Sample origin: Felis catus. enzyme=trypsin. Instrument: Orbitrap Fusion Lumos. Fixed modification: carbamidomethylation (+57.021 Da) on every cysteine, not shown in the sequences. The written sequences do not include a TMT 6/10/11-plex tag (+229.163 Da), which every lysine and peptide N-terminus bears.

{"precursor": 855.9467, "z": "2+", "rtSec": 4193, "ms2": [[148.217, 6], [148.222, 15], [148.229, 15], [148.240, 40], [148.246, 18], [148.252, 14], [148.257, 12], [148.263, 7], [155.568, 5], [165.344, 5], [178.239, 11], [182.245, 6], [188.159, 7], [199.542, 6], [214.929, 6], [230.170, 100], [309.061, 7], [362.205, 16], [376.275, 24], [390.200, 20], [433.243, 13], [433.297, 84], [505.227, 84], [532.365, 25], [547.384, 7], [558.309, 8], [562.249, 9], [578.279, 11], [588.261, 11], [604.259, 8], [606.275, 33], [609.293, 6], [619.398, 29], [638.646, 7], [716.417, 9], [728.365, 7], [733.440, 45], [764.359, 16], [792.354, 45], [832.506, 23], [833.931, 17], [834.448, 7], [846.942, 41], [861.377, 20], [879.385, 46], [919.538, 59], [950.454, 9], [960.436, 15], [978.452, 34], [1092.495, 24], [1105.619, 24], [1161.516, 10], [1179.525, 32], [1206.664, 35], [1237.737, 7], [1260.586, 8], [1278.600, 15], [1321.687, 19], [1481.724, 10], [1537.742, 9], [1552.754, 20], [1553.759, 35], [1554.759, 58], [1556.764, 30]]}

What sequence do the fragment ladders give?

The neutral mass of the precursor (m/z 855.9467, 2+) is 1709.879 Da.

From the C-terminus, the y series, with water plus one proton (19.018) as its origin:
y1 376.275: +357.257 = K(+229.16)
y2 433.297: +57.022 = G
y3 532.365: +99.068 = V
y4 619.398: +87.033 = S
y5 733.440: +114.042 = N
y6 832.506: +99.066 = V
y7 919.538: +87.032 = S
y8 1105.619: +186.081 = W
y9 1206.664: +101.045 = T
y10 1321.687: +115.023 = D
Remaining mass between the last y ion and MH+: 389.20 = C(+57.02) with the terminal +229.16

b fragments, read from the N-terminus, starting with one proton (1.007):
b1 390.200: +389.193 = C(+57.02) with the terminal +229.16
b2 505.227: +115.027 = D
b3 606.275: +101.048 = T
b4 792.354: +186.079 = W
b5 879.385: +87.031 = S
b6 978.452: +99.067 = V
b7 1092.495: +114.043 = N
b8 1179.525: +87.030 = S
b9 1278.600: +99.075 = V
From: last b ion; to: whole peptide (MH+ - H2O); difference: 414.28 = possibly G + K(+229.16)

Answer: the peptide is CDTWSVNSVGK, with calculated mass 1709.881 Da.

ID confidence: very strong
Fragment assignments: 230.170 [cleaved tag], 433.297 [y2], 505.227 [b2], 919.538 [y7], 879.385 [b5], 792.354 [b4], 733.440 [y5], 846.942 [precursor-H2O++], 1206.664 [y9], 978.452 [b6], 606.275 [b3], 1179.525 [b8], 619.398 [y4], 532.365 [y3], 1092.495 [b7], 376.275 [y1], 1105.619 [y8], 832.506 [y6], 861.377 [b5-H2O], 390.200 [b1], 1321.687 [y10], 764.359 [a4], 362.205 [a1], 1278.600 [b9], 960.436 [b6-H2O], 578.279 [a3], 588.261 [b3-H2O], 1161.516 [b8-H2O], 716.417 [y5-NH3], 950.454 [a6], 1260.586 [b9-H2O]